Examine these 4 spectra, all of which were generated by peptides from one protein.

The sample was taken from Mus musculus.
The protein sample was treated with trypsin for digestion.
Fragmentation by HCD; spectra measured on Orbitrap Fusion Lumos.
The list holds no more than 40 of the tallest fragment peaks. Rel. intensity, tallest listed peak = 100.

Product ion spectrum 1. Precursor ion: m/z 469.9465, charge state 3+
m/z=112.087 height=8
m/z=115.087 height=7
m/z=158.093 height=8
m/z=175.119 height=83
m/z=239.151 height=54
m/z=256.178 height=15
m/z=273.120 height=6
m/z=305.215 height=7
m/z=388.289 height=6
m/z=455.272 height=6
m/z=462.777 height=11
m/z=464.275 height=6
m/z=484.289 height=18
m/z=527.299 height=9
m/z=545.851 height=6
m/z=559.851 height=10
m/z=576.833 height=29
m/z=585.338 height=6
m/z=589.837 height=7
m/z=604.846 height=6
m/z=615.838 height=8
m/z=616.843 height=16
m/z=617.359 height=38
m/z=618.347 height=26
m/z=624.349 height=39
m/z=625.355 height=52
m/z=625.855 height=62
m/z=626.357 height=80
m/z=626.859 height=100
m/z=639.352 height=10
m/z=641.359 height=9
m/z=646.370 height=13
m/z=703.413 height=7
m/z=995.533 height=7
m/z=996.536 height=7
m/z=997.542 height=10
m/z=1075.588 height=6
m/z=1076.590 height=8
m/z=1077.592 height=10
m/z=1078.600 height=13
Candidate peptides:
- VRVETTK[+304.2071]DR	almost certain, 99%
Fragment ions:
175.119,y1
239.151,b2-NH3
617.359,b8++
576.833,y7++
484.289,b4
256.178,b2
646.370,y8-NH3++
462.777,y5++
559.851,b7++
527.299,y6++
158.093,y1-NH3
112.087,immonium R-NH3
305.215,whole tag
585.338,b5
273.120,y2-NH3
464.275,precursor-NH3+++

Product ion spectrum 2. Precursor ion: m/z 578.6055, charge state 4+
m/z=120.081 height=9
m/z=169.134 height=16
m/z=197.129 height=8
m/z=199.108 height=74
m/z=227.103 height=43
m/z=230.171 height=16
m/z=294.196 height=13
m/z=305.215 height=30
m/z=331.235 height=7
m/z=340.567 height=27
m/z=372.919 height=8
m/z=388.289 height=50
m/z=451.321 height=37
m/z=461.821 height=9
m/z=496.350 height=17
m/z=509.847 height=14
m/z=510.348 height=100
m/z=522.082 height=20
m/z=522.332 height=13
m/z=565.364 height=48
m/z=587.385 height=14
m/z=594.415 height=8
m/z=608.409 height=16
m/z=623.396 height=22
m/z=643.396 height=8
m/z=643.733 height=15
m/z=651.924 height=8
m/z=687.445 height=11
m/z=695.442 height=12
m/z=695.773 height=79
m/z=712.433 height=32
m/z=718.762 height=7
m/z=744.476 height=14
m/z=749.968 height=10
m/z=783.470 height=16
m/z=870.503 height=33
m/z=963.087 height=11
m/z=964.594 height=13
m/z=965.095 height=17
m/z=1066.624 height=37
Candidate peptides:
- PEPGK[+304.2071]K[+304.2071]PVSAFNK[+304.2071]	almost certain, 99%
Fragment ions:
695.773,y11+++
199.108,a2
565.364,y2
227.103,b2
1066.624,y7
451.321,y1
870.503,y5
712.433,y3
305.215,whole tag
623.396,b6++
522.082,y11++++
169.134,int. PV-CO
783.470,y4
587.385,int. PGK[+304.2071]
522.332,y11++++ isotope
749.968,y8++
120.081,immonium F
197.129,int. PV

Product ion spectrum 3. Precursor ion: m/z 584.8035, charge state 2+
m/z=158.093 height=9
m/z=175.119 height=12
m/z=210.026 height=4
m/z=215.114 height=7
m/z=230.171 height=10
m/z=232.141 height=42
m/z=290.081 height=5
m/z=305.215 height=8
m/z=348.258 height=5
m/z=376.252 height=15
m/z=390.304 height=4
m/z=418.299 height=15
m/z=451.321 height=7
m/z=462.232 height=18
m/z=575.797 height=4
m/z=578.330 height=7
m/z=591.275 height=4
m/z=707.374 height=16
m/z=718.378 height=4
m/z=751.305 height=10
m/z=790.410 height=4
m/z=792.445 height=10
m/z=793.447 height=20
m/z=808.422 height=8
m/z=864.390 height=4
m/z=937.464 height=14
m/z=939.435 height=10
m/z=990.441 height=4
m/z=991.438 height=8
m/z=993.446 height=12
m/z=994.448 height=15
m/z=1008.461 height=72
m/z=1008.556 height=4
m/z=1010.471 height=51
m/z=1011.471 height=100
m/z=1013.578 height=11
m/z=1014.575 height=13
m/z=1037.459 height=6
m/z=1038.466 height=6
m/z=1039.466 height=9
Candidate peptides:
- [+304.2071]-LC[+57.0215]ETEGR	almost certain, 99%
Fragment ions:
232.141,y2
462.232,y4
707.374,b3
418.299,b1
937.464,b5
175.119,y1
751.305,y6
158.093,y1-NH3
808.422,b4
305.215,whole tag
578.330,b2
215.114,y2-NH3
390.304,a1
575.797,precursor-H2O++
790.410,b4-H2O
591.275,y5

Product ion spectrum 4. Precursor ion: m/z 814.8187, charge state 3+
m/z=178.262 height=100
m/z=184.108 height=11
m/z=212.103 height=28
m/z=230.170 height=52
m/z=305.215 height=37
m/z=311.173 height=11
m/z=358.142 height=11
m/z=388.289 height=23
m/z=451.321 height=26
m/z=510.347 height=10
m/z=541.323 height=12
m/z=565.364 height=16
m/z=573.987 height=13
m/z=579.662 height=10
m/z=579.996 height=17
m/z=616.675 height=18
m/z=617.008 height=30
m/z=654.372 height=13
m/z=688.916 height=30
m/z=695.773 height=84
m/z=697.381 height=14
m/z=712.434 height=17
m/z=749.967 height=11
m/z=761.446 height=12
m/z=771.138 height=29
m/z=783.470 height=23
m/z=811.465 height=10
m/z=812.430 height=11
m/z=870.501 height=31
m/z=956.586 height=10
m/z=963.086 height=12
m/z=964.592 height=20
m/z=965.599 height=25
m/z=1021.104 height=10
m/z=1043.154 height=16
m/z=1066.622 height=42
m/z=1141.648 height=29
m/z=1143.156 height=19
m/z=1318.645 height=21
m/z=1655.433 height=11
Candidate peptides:
- MPEPGK[+304.2071]K[+304.2071]PVSAFNK[+304.2071]	almost certain, 99%
Fragment ions:
695.773,y11+++
1066.622,y7
305.215,whole tag
870.501,y5
688.916,b7++
771.138,y13+++
451.321,y1
783.470,y4
712.434,y3
1043.154,y11++
565.364,y2
358.142,b3
749.967,y8++

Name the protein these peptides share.
Myosin-binding protein C, cardiac-type (Mybpc3, O70468).

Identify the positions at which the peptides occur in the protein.
MPEPGKKPVSAFNK (1-14), PEPGKKPVSAFNK (2-14), LCETEGR (714-720), VRVETTKDR (721-729).

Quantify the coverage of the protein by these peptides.
Coverage 2% (30/1270 residues).